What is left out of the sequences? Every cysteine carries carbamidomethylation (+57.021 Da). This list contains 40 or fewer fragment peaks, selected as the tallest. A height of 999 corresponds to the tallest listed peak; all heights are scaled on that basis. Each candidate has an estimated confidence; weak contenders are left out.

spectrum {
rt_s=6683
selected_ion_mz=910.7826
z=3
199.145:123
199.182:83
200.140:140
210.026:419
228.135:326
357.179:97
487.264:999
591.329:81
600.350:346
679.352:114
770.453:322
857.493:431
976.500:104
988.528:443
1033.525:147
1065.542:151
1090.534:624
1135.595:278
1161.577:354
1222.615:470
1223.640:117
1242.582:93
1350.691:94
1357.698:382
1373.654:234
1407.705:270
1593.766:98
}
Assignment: NLEAQGVTWKDMPVAGGGGEAAMTALR, 90%
Calculated monoisotopic mass: 2729.3265 Da
Precursor mass error: -0.2 ppm
Intensity explained: 35%
Backbone bonds with an ion: 8 of 26
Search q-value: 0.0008
Precursor neutral mass: 2729.326 Da
Order not fixed by the main ion series: N1-L2, A4-M12, P13-V14, G18-A22, M23-R27
Assignments: 591.329 = y5; 976.500 = y10; 1033.525 = y11; 1090.534 = y12; 1161.577 = y13; 1357.698 = y15; 679.352 = y15^2; 228.135 = b2; 357.179 = b3; 1373.654 = b12; 200.140 = a2
Probably mixed in: LIGEGQSFMSAVLPAGSR (2+, m/z 910.48): 487.264 = y5; 600.350 = y6; 770.453 = y8; 857.493 = y9; 988.528 = y10; 1135.595 = y11; 1350.691 = y13; 1407.705 = y14

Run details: For digestion, trypsin was used. Instrument: Q Exactive.